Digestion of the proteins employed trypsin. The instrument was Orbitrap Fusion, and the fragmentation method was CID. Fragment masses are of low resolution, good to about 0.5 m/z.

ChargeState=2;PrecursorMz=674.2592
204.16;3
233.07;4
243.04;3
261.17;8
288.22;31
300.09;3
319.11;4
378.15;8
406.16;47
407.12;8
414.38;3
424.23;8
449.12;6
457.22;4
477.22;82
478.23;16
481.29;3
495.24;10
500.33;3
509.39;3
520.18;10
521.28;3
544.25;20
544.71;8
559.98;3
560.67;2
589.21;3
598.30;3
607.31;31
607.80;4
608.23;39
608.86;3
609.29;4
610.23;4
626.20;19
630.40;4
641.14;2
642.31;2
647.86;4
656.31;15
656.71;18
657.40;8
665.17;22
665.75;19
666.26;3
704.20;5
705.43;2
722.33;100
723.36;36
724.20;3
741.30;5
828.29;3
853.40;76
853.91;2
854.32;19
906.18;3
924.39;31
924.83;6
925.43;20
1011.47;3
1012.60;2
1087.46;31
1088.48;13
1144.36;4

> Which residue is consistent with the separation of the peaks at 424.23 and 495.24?
A gap of 71.01 fits alanine (A), residue mass 71.04.

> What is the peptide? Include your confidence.
EMYAMDSNSDGK
Chance of being right: 99%
Next best: none in contention

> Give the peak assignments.
m/z 204.16: y2
m/z 233.07: a2
m/z 243.04: b2-H2O
m/z 261.17: b2
m/z 319.11: y3
m/z 406.16: y4 or b3-H2O
m/z 424.23: b3
m/z 477.22: b4-H2O
m/z 478.23: b4-H2O M+1
m/z 495.24: b4
m/z 520.18: y5
m/z 521.28: y5 M+1
m/z 544.25: y10^2
m/z 589.21: y6-H2O
m/z 598.30: a5
m/z 607.31: y6
m/z 608.23: b5-H2O
m/z 626.20: b5
m/z 665.17: precursor-H2O^2
m/z 722.33: y7
m/z 723.36: y7 M+1
m/z 741.30: b6
m/z 828.29: b7
m/z 853.40: y8
m/z 924.39: y9
m/z 1011.47: b9-H2O
m/z 1012.60: b9-H2O M+1
m/z 1087.46: y10
m/z 1088.48: y10 M+1
m/z 1144.36: b10

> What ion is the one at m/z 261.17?
m/z 261.17 = b2; the first 2 residues (EM), charge 1+.

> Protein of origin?
EF-hand domain-containing protein (AB1Y20_005069, A0AB34J298), residues 331 to 342.